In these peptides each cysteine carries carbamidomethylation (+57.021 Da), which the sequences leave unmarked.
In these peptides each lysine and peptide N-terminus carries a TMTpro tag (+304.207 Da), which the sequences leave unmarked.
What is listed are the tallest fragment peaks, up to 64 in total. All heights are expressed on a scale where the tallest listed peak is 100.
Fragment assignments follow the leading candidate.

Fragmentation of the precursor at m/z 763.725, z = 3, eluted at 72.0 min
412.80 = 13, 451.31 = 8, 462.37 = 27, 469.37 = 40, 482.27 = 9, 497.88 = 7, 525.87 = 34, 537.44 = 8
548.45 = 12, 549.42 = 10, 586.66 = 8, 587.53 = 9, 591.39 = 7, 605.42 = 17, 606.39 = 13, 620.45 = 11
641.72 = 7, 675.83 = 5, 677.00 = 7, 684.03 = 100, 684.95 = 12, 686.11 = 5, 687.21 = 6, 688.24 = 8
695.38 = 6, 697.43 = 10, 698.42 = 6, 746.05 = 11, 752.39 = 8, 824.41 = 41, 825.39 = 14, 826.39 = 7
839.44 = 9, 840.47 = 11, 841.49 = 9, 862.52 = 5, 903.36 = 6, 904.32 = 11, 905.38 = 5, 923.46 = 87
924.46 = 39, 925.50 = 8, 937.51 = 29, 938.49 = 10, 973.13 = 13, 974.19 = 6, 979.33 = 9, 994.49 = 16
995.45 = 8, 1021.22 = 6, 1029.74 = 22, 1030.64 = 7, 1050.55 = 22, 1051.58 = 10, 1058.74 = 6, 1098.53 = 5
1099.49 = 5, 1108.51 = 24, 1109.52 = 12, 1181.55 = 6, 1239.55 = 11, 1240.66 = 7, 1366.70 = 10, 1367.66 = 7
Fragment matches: 412.80: b4^2+ | 462.37: y8^2+ | 469.37: b5^2+ | 482.27: y4 | 497.88: y9^2+ | 525.87: b6^2+ | 620.45: y11^2+ | 677.00: y12^2+ | 684.03: b9^2+ | 695.38: b3 | 697.43: y6 | 698.42: y6 isotope | 824.41: b4 | 825.39: b4 isotope | 840.47: b12^2+ | 904.32: b13^2+ | 923.46: y8 | 924.46: y8 isotope | 937.51: b5 | 938.49: b5 isotope | 973.13: b14^2+ | 994.49: y9 | 995.45: y9 isotope | 1029.74: b15^2+ | 1050.55: b6 | 1051.58: b6 isotope | 1108.51: y10 | 1109.52: y10 isotope | 1181.55: b7 | 1239.55: y11 | 1240.66: y11 isotope | 1366.70: b9 | 1367.66: b9 isotope
Peptide matches: {"DFQELLMNAPESQHLGR": "99%"}
Monoisotopic mass: 2288.1544 Da | Bond coverage: 12 of 16 | Protein's organism: Homo sapiens

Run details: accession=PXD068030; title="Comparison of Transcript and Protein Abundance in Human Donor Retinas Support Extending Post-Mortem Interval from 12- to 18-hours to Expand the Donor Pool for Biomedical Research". The sample comes from Homo sapiens. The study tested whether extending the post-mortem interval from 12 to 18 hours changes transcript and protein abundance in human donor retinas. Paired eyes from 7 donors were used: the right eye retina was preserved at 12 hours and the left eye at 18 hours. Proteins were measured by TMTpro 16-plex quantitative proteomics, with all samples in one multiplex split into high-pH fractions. Experimental condition: material: retina (macular punch inferior to fovea); mixed in multiplex: post-mortem interval 12 h and 18 h, 7 donors; fraction: high pH fraction 26% acetonitrile. Cleavage enzyme: trypsin. How were the spectra acquired? On Orbitrap Eclipse, using CID. MS2 resolution: low (0.5 m/z tolerance).